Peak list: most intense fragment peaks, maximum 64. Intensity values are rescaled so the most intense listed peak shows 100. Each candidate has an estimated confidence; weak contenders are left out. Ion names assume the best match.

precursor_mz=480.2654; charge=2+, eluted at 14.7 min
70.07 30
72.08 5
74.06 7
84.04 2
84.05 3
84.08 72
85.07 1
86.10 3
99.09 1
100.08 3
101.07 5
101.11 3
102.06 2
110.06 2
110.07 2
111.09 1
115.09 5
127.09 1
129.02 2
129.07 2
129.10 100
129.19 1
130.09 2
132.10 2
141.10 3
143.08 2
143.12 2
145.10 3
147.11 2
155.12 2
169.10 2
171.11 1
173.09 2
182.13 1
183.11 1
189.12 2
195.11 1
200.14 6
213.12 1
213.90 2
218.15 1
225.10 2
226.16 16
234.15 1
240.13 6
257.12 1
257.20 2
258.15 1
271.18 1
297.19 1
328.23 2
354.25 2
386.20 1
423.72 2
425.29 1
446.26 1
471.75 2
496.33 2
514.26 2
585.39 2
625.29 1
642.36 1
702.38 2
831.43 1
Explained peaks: 84.08 Imm-K-NH3; 240.13 b2-H2O+; 101.07 Imm-Q; 86.10 Imm-L/I; 101.11 a1+; 84.05 Imm-E-H2O; 189.12 y2+; 514.26 b5+; 132.10 y1+; 702.38 y7+; 471.75 precursor-NH3++; 102.06 Imm-E; 446.26 y4+; 642.36 b6+; 831.43 y8+; 171.11 y2-H2O+; 258.15 b2+; 386.20 b4+
Peptide: KEGAQKEGL (prob. 90%)
Formula: C40H70N12O15; Calculated mass: 958.5084 Da; Matched intensity: 32%; Species: Homo sapiens; Measured neutral mass: 958.516 Da; Order not shown by the fragments: G3-A4

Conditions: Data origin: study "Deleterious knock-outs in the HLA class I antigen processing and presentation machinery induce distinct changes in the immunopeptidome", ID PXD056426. The sample material stems from Homo sapiens. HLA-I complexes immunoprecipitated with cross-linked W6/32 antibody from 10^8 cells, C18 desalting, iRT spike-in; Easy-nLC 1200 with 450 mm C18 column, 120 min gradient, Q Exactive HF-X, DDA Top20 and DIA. The sample: strain: HAP1; material: cultured cells; extract: HLA class I immunopeptides (W6/32 immunoprecipitation). A protease was not used on the sample before the peptides were measured. Method used for fragmentation: HCD.